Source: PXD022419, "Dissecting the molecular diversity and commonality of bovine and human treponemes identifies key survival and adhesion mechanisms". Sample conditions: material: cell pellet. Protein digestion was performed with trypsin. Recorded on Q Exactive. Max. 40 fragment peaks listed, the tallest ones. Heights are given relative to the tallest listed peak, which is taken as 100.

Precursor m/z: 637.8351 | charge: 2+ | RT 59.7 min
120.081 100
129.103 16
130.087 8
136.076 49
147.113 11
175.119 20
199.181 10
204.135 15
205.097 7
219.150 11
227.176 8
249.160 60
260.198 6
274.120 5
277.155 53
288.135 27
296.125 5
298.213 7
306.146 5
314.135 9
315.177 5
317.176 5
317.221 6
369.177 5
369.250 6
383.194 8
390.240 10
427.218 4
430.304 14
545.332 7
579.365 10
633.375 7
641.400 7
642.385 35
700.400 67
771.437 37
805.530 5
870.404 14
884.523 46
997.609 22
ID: FPNDNWALLGK
How sure: probable
Modifications: none; Elemental formula: C60H87N15O16; Monoisotopic mass: 1273.6455 Da; Precursor mass error: +7.9 ppm; Backbone bonds with an ion: 4 of 10; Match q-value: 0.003; Neutral mass: 1273.656 Da; Order not fixed by the main ion series: F1-A7
Peak assignments:
120.081 100 imm(F)
129.103 16 y1-H2O+
130.087 8 y1-NH3+
136.076 49 unassigned
147.113 11 y1+
175.119 20 unassigned
199.181 10 unassigned
204.135 15 y2+
205.097 7 unassigned
219.150 11 unassigned
227.176 8 unassigned
249.160 60 unassigned
260.198 6 unassigned
274.120 5 unassigned
277.155 53 unassigned
288.135 27 unassigned
296.125 5 unassigned
298.213 7 internal-ALL
306.146 5 unassigned
314.135 9 unassigned
315.177 5 unassigned
317.176 5 unassigned
317.221 6 y3+
369.177 5 unassigned
369.250 6 unassigned
383.194 8 unassigned
390.240 10 unassigned
427.218 4 unassigned
430.304 14 y4+
545.332 7 unassigned
579.365 10 unassigned
633.375 7 unassigned
641.400 7 unassigned
642.385 35 unassigned
700.400 67 unassigned
771.437 37 unassigned
805.530 5 unassigned
870.404 14 unassigned
884.523 46 unassigned
997.609 22 unassigned
Likely interfering peptide: LYILAPSEIVR, 2+, precursor 637.38. Ions: y1+ 175.119, b2+ 277.155, b3+ 390.240, y6+ 700.400, y7+ 771.437, y8+ 884.523, y9+ 997.609